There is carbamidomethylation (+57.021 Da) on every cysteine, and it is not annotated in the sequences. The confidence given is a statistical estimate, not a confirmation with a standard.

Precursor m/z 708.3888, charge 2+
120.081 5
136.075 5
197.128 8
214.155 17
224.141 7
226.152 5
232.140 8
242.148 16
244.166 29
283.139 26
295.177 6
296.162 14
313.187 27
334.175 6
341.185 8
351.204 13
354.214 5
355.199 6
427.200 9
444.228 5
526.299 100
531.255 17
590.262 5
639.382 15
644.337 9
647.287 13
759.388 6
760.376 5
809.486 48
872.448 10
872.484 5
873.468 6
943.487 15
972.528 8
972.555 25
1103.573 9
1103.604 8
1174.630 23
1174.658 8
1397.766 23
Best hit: QLAMYGLIPGQPK
Confidence in the match: 0.99
Elemental formula: C65H106N16O17S
Theoretical neutral mass: 1414.7643 Da
Backbone bonds with an ion: 7 of 12
Precursor neutral mass: 1414.763 Da
Order not shown by the fragments: Q1-L2, G6-L7, P9-Q11, P12-K13
Interpreted peaks:
136.075,imm. Y
214.155,a2+
224.141,b2-H2O+
242.148,b2+
244.166,y2+
283.139,PGQ internal
295.177,b3-H2O+
296.162,b3-NH3+
313.187,b3+
334.175,YGL internal
354.214,y3-H2O+
355.199,y3-NH3+
427.200,b4-NH3+
444.228,b4+
526.299,y5+
590.262,b5-NH3+
639.382,y6+
647.287,b6-NH3+
759.388,b7-H2O+
760.376,b7-NH3+
809.486,y8+
972.555,y9+
1174.630,y11+

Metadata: This sample is of Schistosoma haematobium origin. Conditions of this sample: strain: Egyptian strain. Cleavage enzyme: trypsin. The instrument was TripleTOF 5600.